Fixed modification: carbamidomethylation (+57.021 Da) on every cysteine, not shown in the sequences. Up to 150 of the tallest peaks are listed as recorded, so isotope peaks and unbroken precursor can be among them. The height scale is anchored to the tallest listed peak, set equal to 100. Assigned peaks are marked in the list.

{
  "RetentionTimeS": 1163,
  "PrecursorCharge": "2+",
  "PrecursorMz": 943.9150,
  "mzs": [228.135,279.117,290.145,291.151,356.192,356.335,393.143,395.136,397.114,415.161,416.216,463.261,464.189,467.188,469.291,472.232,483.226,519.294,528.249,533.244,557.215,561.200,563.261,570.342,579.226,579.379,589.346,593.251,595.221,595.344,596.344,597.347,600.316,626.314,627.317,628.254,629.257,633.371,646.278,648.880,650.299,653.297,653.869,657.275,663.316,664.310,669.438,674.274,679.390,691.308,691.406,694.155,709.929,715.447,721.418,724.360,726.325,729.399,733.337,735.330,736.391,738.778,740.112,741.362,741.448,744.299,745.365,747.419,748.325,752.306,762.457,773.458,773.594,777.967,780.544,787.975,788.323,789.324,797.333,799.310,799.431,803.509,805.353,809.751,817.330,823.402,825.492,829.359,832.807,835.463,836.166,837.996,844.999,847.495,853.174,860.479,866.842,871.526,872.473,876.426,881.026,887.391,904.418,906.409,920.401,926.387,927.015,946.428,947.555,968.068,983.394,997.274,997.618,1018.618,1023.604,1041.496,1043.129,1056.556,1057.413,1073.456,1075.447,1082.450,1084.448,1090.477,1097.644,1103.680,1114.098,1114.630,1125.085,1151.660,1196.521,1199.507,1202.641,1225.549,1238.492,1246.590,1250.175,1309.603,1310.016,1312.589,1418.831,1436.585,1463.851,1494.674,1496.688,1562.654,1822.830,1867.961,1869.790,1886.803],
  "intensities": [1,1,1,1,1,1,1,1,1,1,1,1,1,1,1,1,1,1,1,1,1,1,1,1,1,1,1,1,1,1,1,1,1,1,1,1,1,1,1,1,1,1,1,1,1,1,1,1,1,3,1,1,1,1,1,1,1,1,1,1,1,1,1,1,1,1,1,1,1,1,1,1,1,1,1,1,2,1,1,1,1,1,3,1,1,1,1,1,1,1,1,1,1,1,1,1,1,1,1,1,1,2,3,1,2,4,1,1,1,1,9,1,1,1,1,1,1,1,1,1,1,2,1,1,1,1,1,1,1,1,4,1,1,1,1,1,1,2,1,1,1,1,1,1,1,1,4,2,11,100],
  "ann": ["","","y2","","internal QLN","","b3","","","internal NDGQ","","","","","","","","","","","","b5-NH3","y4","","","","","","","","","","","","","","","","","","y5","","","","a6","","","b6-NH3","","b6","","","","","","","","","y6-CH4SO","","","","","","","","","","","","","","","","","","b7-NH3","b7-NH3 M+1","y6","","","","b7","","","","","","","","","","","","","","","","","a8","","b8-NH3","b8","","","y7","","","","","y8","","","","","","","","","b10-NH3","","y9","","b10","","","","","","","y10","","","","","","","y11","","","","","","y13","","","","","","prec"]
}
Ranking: {"YNDGQLNVGEM(+15.99)SCIDR": "90%"}
Mods: oxidation on M11
Elemental formula: C75H119N23O30S2
Calculated mass: 1885.7935 Da
Mass error: +11.6 ppm
Explained intensity: 65%
Bonds covered: 10 of 15
Taxon: Phytophthora nicotianae
Observed mass: 1885.815 Da
Residues the ladder does not order: Y1-D3, G4-Q5, C13-I14, D15-R16

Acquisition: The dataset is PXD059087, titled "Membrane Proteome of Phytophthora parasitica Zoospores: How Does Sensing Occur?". The sample derives from Phytophthora nicotianae. The sample: material: zoospore flagella membrane fraction; time: zoospore stage; medium: V8 liquid medium, then 2% water agar for 7 days, zoospores released in water; extract: membrane-enriched (Mem-PER), SDS-PAGE gel band in-gel tryptic digest. Enzyme used for proteolysis: trypsin. Mass spectrometer: timsTOF Pro.